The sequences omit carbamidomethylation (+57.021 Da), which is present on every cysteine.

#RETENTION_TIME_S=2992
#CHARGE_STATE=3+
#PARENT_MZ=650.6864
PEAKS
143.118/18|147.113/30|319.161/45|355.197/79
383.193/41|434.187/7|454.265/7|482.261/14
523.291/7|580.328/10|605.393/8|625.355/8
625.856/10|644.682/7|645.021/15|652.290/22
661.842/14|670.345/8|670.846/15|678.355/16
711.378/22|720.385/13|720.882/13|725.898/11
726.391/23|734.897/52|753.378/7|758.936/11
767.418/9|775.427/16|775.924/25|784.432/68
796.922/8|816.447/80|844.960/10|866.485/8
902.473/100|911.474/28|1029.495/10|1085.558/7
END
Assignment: [Gln->pyro-Glu]-QTGIVLNRPVLRGEDGDK
How sure: 0.90
Alternative assignments: none in contention
Modifications: cyclisation to pyroglutamate on the N-terminus; Calculated monoisotopic mass: 1949.0330 Da; Matched intensity: 73%; Cleavages seen: 8 of 17; Protein match: Splicing factor 3B subunit 2 (SF3B2, Q13435); Location: 60-77; Organism: Homo sapiens; Precursor neutral mass: 1949.037 Da; Residues the ladder does not order: Q1-I4, N7-R8, P9-E14
Interpreted peaks: 147.113 (y1), 319.161 (y3), 434.187 (y4), 1085.558 (y10), 678.355 (y12(2+)), 734.897 (y13(2+)), 784.432 (y14(2+)), 383.193 (b4), 482.261 (b5), 758.936 (b14(2+)), 816.447 (b15(2+)), 844.960 (b16(2+)), 902.473 (b17(2+)), 725.898 (y13-H2O(2+)), 726.391 (y13-NH3(2+)), 775.427 (y14-H2O(2+)), 775.924 (y14-NH3(2+)), 355.197 (a4), 454.265 (a5), 644.682 (precursor-H2O(3+)), 645.021 (precursor-H2O(3+) isotope)

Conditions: The sample is from Homo sapiens. Conditions of this sample: strain: U2OS; treatment: untreated; time: 0 h; extract: His10-SUMO-2 conjugate purification (denaturing). Digested with trypsin. Tandem mass spectra were obtained by HCD.